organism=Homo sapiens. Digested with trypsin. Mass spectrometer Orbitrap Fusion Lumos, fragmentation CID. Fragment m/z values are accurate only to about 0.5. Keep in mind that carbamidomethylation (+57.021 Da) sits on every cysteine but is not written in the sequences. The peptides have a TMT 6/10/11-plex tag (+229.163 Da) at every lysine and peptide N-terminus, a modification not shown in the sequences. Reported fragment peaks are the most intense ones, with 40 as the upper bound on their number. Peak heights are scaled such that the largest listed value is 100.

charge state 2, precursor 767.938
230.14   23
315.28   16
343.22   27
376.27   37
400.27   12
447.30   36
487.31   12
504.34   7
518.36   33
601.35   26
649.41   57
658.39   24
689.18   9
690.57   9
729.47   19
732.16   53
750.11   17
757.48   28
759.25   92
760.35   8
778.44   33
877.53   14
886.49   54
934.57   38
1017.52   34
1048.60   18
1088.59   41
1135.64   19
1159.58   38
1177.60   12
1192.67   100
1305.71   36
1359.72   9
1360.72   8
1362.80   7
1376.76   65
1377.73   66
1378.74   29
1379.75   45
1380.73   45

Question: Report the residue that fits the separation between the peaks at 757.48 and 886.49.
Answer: The residue matching the gap of 129.01 is glutamate (E), residue mass 129.04.

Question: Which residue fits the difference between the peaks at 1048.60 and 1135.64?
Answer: Peak-to-peak difference 87.04; matches serine (S), residue mass 87.03.

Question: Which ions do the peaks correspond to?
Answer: 1192.67 -> y10 | 759.25 -> precursor-H2O 2+ | 649.41 -> y4 | 886.49 -> b7 | 1088.59 -> b9 | 934.57 -> y7 | 1159.58 -> b10 | 376.27 -> y1 | 447.30 -> y2 | 1017.52 -> b8 | 778.44 -> y5 | 518.36 -> y3 | 757.48 -> b6 | 343.22 -> b1 | 601.35 -> b4 | 658.39 -> b5 | 729.47 -> a6 | 1135.64 -> y9 | 1048.60 -> y8 | 315.28 -> a1 | 877.53 -> y6 | 400.27 -> b2 | 487.31 -> b3

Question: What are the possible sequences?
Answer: IGSNGVEMAAK, 99%